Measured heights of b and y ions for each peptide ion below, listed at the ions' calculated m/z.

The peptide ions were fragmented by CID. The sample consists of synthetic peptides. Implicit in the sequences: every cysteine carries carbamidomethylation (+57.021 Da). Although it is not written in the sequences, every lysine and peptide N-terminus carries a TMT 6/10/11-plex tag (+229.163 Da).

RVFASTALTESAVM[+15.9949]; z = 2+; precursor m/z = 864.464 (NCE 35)
481.785 18 b7^2
538.327 36 b8^2
588.851 54 b9^2
632.408 18 b3
653.281 268 y6
696.888 375 b11^2
703.445 36 b4
732.406 892 b12^2
781.941 999 b13^2
790.477 54 b5
891.525 18 b6
962.562 54 b7
1075.646 143 b8
1176.694 71 b9
1305.736 89 b10
1392.768 36 b11
1463.806 107 b12
1562.874 54 b13

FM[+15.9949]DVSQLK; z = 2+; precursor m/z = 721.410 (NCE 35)
376.276 272 y1
377.239 182 b1
489.360 182 y2
639.301 545 b3
704.450 272 y4
803.519 999 y5
918.546 182 y6
1066.544 91 b7

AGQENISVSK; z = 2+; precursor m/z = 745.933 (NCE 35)
301.207 160 b1
358.229 110 b2
376.276 220 y1
463.308 649 y2
486.287 260 b3
562.376 250 y3
615.330 430 b4
649.408 999 y4
729.373 539 b5
762.492 230 y5
842.457 629 b6
876.535 490 y6
929.489 320 b7
1005.578 220 y7
1028.557 310 b8
1115.589 190 b9
1133.636 200 y8
1190.658 270 y9

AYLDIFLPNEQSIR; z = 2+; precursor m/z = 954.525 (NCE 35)
301.207 60 b1
464.271 150 b2
503.294 90 y4
577.355 120 b3
632.336 20 y5
692.382 999 b4
746.379 10 y6
804.425 20 y13^2
805.466 400 b5
843.432 569 y7
1065.618 430 b7
1103.584 350 y9
1216.668 649 y10
1276.714 10 b9
1331.695 210 y11
1405.756 40 b10
1444.779 120 y12
1607.843 100 y13
1733.931 20 b13

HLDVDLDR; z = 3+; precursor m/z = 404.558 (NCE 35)
175.119 150 y1
184.118 20 b1^2
240.660 30 b2^2
290.146 70 y2
298.174 999 b3^2
309.166 40 y5^2
347.708 190 b4^2
366.680 40 y6^2
367.229 400 b1
423.222 30 y7^2
461.763 20 b6^2
480.313 80 b2
518.257 549 y4
519.277 210 b7^2
595.340 250 b3
617.325 330 y5
694.409 20 b4
732.352 140 y6
809.435 20 b5

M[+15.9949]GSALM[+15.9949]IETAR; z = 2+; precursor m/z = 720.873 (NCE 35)
246.156 33 y2
347.204 999 y3
377.206 532 b1
434.227 76 b2
460.747 33 y8^2
476.246 152 y4
521.259 271 b3
589.330 326 y5
592.296 369 b4
705.380 554 b5
736.366 174 y6
849.450 130 y7
852.416 402 b6
920.487 261 y8
965.500 261 b7
1007.519 119 y9
1064.541 706 y10
1094.542 836 b8
1195.590 163 b9
1266.627 402 b10

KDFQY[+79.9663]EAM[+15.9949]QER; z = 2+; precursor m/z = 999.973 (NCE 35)
432.220 40 y3
579.255 20 y4
587.428 260 b1
650.293 100 y5
675.331 20 b6^2
702.455 999 b2
710.849 20 b7^2
779.335 20 y6
784.367 10 b8^2
848.396 30 b9^2
849.523 80 b3
912.918 90 b10^2
977.582 90 b4
1022.365 30 y7
1220.612 40 b5
1297.492 529 y9
1349.654 210 b6
1412.519 140 y10
1420.691 60 b7
1567.727 30 b8
1695.785 10 b9
1824.828 80 b10

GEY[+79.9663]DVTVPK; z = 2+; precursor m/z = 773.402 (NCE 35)
287.192 10 b1
376.276 110 y1
416.234 40 b2
473.328 999 y2
572.397 70 y3
659.264 40 b3
673.445 80 y4
873.359 130 b5
887.540 20 y6
974.407 60 b6
1073.475 250 b7
1130.570 10 y7
1170.528 20 b8

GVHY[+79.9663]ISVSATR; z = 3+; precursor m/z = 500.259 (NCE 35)
175.119 140 y1
262.163 230 b3^2
276.167 10 y2
287.192 20 b1
347.204 80 y3
367.214 20 y7^2
383.678 999 b4^2
386.260 170 b2
434.236 420 y4
440.220 509 b5^2
483.736 270 b6^2
488.729 130 y8^2
523.319 210 b3
533.304 220 y5
557.258 40 y9^2
576.786 40 b8^2
606.792 10 y10^2
612.305 10 b9^2
620.336 689 y6
662.829 50 b10^2
733.420 270 y7
766.349 30 b4
879.433 10 b5
976.450 80 y8

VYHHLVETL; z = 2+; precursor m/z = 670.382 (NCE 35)
233.150 25 y2
329.239 38 b1
362.192 38 y3
383.714 708 b4^2
440.256 999 b5^2
461.261 25 y4
489.790 493 b6^2
492.302 63 b2
554.311 658 b7^2
574.345 25 y5
604.835 367 b8^2
629.361 468 b3
711.404 114 y6
766.420 215 b4
848.462 13 y7
879.504 253 b5
978.572 101 b6
1107.615 13 b7

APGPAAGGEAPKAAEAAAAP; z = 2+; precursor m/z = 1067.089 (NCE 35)
301.207 50 b1
455.282 20 b3
623.371 30 b5
663.367 20 y12^2
694.409 40 b6
731.925 60 b12^2
751.430 70 b7
767.443 60 b13^2
802.962 90 b14^2
808.451 20 b8
867.483 340 b15^2
868.462 90 y18^2
903.002 300 b16^2
916.989 480 y19^2
937.494 190 b9
938.520 829 b17^2
974.039 899 b18^2
1008.531 190 b10
1009.557 999 b19^2
1028.594 20 y9
1125.646 130 y10
1196.684 80 y11
1325.726 20 y12
1382.748 40 y13
1439.769 70 y14
1462.842 20 b12
1510.806 20 y15
1533.879 20 b13
1604.916 10 b14
1678.896 20 y17
1832.970 160 y19